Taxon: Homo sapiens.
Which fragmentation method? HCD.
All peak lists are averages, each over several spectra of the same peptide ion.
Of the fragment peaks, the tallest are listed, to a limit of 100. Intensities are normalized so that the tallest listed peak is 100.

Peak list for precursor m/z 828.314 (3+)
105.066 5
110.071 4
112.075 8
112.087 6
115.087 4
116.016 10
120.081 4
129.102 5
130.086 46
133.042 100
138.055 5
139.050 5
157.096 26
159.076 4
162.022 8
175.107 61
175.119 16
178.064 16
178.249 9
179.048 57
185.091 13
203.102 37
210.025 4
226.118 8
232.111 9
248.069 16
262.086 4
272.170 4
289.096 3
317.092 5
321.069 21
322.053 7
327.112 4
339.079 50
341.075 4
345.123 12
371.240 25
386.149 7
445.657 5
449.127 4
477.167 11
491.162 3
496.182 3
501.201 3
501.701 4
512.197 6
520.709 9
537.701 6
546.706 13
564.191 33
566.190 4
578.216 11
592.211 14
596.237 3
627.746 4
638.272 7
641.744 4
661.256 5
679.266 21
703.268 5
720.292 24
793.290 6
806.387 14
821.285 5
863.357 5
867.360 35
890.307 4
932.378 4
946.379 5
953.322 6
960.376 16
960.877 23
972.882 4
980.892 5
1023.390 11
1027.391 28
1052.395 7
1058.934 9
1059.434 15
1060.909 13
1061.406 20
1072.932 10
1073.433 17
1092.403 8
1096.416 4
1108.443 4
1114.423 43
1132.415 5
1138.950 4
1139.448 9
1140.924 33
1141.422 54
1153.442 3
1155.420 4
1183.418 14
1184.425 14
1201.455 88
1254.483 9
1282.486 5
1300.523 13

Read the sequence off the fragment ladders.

Precursor record: m/z 828.314 | charge 3+ | neutral mass 2481.920 Da.

The y-ion series, read from the C-terminus, with a start of 19.018 (water plus a proton):
y(n) 179.048: +160.030 = a gap that may be C + G (this step gives no order)
y(n) 339.079: +160.031 = a gap that may be C + G (this step gives no order)
y(n) 564.191: +225.112 = a gap that may be P + Q (this step gives no order)
y(n) 720.292: +156.101 = R
y(n) 867.360: +147.068 = F
y(n) 1027.391: +160.031 = a gap that may be C + G (this step gives no order)
y(n) 1114.423: +87.032 = S
y(n) 1201.455: +87.032 = S
y(n) 1300.523: +99.068 = V
Intact peptide (MH+) less the final y ion: 1182.40 = an open gap

From a start of one proton (1.007), the b ions read from the N-terminal end:
b2 203.102: +202.095 = a gap that may be A + M, or C + V, or T + T (this step gives no order)
b(n) 679.266: +476.164 = an open gap
b(n) 863.357: +184.091 = a gap that may be P + S (this step gives no order)
b(n) 1023.390: +160.033 = a gap that may be C + G (this step gives no order)
b(n) 1183.418: +160.028 = a gap that may be C + G (this step gives no order)
b(n) 1282.486: +99.068 = V

What the steps support is [gap 202.095][gap 476.164][gap 184.091][gap 160.033][gap 160.028]VSS[gap 160.031]FR[gap 225.112][gap 160.031][gap 160.030]; they leave the rest open.

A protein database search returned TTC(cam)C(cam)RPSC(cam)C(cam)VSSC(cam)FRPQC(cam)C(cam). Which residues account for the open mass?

TT weighs 202.095, for the gap of 202.095.
C(cam)C(cam)R weighs 476.162, for the gap of 476.164.
PS weighs 184.085, for the gap of 184.091.
C(cam) weighs 160.031, for the gap of 160.033.
C(cam) weighs 160.031, for the gap of 160.028.
C(cam) weighs 160.031, for the gap of 160.031.
PQ weighs 225.111, for the gap of 225.112.
C(cam) weighs 160.031, for the gap of 160.031.
C(cam) weighs 160.031, for the gap of 160.030.
Calculated mass 2481.920 Da; observed 2481.920 Da.

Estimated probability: 99%
Ion assignments: 133.042 = imm C(cam) | 1201.455 = y9 | 175.107 = a2 | 179.048 = y1 | 1141.422 = y17++ isotope | 339.079 = y2 | 1114.423 = y8 | 203.102 = b2 | 867.360 = y6 | 1140.924 = y17++ | 564.191 = y4 | 1027.391 = y7 | 720.292 = y5 | 960.877 = b15++ isotope | 679.266 = b5 | 321.069 = y2-H2O | 1061.406 = y16++ isotope | 1073.433 = b17++ isotope | 248.069 = internal-SC(cam) | 960.376 = b15++ | 1184.425 = y9-NH3 | 1183.418 = b9 | 592.211 = b9++ | 185.091 = b2-H2O | 1300.523 = y10 | 1060.909 = y16++ | 345.123 = b3-H2O | 477.167 = internal-C(cam)C(cam)R | 1023.390 = b8 | 578.216 = internal-TC(cam)C(cam)R | 1072.932 = b17++ | 1254.483 = a10 | 226.118 = internal-PQ | 386.149 = internal-PQC(cam) | 1052.395 = y16-NH3++ | 112.087 = imm R-NH3 | 512.197 = b8++ | 1282.486 = b10 | 703.268 = y5-NH3 | 980.892 = y15++ | 1132.415 = y17-NH3++ | 863.357 = b7 | 661.256 = b5-H2O | 641.744 = b10++ | 1155.420 = a9 | 262.086 = internal-TC(cam) | 120.081 = imm F | 1096.416 = y8-H2O | 449.127 = y3-H2O | 289.096 = internal-QC(cam)